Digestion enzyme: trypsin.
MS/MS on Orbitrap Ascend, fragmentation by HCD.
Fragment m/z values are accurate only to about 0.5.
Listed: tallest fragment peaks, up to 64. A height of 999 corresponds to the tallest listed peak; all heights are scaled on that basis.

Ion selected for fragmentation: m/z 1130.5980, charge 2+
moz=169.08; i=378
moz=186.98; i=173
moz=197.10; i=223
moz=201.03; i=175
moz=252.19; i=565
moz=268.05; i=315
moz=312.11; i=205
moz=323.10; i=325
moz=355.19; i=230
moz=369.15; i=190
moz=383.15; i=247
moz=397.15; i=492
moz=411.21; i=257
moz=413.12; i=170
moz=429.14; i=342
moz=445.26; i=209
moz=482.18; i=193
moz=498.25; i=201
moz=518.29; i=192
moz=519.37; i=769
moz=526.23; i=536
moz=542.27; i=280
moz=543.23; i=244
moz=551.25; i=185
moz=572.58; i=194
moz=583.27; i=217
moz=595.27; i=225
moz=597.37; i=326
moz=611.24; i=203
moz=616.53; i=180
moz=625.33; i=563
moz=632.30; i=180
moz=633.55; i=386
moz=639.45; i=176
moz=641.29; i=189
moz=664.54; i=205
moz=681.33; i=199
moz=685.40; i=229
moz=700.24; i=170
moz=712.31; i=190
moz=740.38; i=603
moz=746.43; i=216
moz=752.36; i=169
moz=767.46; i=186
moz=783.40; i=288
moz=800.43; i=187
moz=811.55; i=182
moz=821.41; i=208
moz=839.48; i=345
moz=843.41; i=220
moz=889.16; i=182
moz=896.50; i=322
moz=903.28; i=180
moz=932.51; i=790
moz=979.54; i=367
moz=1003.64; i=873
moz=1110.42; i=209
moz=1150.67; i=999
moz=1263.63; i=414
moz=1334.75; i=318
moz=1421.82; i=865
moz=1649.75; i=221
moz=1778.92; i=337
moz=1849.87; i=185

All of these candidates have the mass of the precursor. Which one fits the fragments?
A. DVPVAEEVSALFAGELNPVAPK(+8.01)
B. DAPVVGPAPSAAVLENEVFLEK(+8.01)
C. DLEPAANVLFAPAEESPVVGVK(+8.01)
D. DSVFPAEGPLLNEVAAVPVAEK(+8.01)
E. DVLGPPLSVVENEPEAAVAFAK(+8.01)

A, that is, DVPVAEEVSALFAGELNPVAPK(+8.01). Per candidate, the matched b and y ions number 22 for A, 6 for B, 3 for C, 4 for D and 4 for E.

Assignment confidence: 99%
Matched peaks: a2 at 186.98, b2-H2O at 197.10, y2 at 252.19, b3 at 312.11, y3 at 323.10, a4 at 383.15, b4 at 411.21, b5 at 482.18, y5 at 519.37, a6 at 583.27, b6 at 611.24, y12²⁺ at 632.30, y6 at 633.55, a7 at 712.31, b7 at 740.38, y7 at 746.43, b8-H2O at 821.41, b8 at 839.48, y9 at 932.51, b10-H2O at 979.54, y10 at 1003.64, y11 at 1150.67, y12 at 1263.63, y13 at 1334.75, y14 at 1421.82, y17 at 1778.92, y18 at 1849.87